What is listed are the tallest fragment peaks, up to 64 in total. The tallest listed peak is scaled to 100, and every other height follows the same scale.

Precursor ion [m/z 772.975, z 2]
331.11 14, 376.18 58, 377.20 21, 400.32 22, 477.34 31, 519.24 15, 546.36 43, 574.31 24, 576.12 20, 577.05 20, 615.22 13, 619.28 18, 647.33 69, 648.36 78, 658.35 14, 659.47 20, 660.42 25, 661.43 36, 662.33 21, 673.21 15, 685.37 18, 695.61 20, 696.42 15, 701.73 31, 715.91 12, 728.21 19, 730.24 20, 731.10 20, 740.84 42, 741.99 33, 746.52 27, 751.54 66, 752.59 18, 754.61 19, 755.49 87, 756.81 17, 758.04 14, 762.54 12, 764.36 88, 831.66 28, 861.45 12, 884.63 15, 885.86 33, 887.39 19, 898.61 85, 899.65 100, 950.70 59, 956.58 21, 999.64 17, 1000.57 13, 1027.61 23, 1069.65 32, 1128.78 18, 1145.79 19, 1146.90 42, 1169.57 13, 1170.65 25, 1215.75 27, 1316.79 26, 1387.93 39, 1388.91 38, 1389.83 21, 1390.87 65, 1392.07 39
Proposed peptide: (+229.16)-TSTGAPAAIK(+42.01)K(+229.16)
Confidence: 0.99
Modified residues: a TMT 6/10/11-plex tag on the N-terminus, acetylation on K10 and a TMT 6/10/11-plex tag on K11 | Theoretical neutral mass: 1543.9339 Da | Explained intensity: 26% | Cleavages seen: 8 of 10 | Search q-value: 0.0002 | Organism: Homo sapiens
Annotated peaks: 331.11 -> b1, 376.18 -> y1, 377.20 -> y1 isotope, 400.32 -> b2-H2O, 519.24 -> b3, 546.36 -> y2, 576.12 -> b4, 647.33 -> b5, 659.47 -> y3, 730.24 -> y4, 764.36 -> precursor-H2O++, 898.61 -> y6, 999.64 -> b9, 1000.57 -> b9 isotope, 1169.57 -> b10

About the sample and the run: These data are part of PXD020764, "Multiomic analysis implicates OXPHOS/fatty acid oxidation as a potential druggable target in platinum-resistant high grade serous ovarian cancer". The sample was obtained from Homo sapiens. Conditions of this sample: material: cells; health: high grade serous ovarian cancer; extract: acetyl-lysine peptide enrichment (acetylome); multiplexed conditions: cell line pairs (platinum-sensitive and resistant), carboplatin 8 h, 24 h or vehicle, plus bridge channel. The proteins were cleaved with trypsin. Peptides were fragmented with CID and the spectra were recorded on Orbitrap Fusion. Fragment masses are of low resolution, good to about 0.5 m/z.